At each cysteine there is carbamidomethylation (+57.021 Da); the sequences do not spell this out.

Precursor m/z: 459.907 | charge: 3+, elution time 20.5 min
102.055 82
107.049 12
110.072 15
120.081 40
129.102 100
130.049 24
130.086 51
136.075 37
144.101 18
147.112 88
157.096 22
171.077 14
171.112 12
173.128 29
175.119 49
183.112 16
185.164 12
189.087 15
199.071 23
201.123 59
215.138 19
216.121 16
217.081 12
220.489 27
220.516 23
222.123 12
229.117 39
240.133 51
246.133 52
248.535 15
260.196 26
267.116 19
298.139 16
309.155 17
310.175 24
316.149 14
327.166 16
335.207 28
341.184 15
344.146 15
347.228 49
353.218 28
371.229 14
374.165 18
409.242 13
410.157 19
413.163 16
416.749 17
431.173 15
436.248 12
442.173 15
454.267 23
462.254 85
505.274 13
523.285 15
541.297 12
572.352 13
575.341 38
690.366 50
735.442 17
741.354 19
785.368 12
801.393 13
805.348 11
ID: EKLTSEDLDSIK (99%)
Modified residues: none
Explained intensity: 46%
Bond coverage: 7 of 11
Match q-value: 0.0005
From protein: Heat shock protein 70 (PF3D7_1134000, Q8II24)
Order not shown by the fragments: E1-L3, T4-E6
Fragment annotation: a1 (102.055), y1-H2O (129.102), y1-NH3 (130.086), y1 (147.112), b2-H2O (240.133), y2 (260.196), int(LDS-H2O) (298.139), int(LDS) (316.149), int(DLD) (344.146), y3 (347.228), b3-H2O (353.218), b3 (371.229), int(DLDS) (431.173), b4-H2O (454.267), y4 (462.254), b5-H2O (541.297), y5 (575.341), y6 (690.366), b7-H2O (785.368), y7-H2O (801.393)

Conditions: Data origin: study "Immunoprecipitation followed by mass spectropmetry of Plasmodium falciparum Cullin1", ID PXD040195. The analysed material came from Plasmodium falciparum 3D7. Protease for the digest: trypsin. The measurements used Q Exactive HF as the mass spectrometer and HCD for fragmentation.